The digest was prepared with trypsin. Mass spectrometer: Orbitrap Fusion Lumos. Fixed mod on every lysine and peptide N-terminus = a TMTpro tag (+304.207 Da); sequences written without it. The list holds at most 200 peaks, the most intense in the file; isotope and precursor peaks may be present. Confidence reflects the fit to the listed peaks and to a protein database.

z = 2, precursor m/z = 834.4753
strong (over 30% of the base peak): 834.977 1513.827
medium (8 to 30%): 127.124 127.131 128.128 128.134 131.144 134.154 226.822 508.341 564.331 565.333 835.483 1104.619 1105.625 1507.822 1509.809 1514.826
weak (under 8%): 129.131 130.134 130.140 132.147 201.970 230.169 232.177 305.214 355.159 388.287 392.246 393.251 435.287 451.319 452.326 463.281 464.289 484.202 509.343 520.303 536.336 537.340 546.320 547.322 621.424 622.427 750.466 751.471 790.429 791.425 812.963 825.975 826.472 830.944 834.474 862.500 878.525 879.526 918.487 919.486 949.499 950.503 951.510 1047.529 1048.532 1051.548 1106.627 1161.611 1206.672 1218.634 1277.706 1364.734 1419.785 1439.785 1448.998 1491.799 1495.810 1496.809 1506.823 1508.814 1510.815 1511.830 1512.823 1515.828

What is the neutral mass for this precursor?
1666.936 Da = 2 × (m/z − 1.00728).

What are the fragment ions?
131.144: tag reporter
127.124: tag reporter
128.128: tag reporter
127.131: tag reporter
134.154: tag reporter
564.331: b3
128.134: tag reporter
508.341: y2
1104.619: y7
565.333: b3 iso1
463.281: b2
621.424: y3
834.474: prec++
392.246: b1
1048.532: b7 iso1
451.319: y1
130.134: tag reporter
1047.529: b7
305.214: tag ion
536.336: a3
790.429: b5
750.466: y4
622.427: y3 iso1
129.131: tag reporter
878.525: y5
509.343: y2 iso1
879.526: y5 iso1
791.425: b5 iso1
464.289: b2 iso1
132.147: tag reporter
751.471: y4 iso1
130.140: tag reporter
918.487: b6
484.202: int. PEQE
546.320: b3-H2O
452.326: y1 iso1
393.251: b1 iso1
537.340: a3 iso1
435.287: a2
355.159: int. PEQ

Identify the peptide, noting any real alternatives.
SATPEQELGK
Confidence: near certain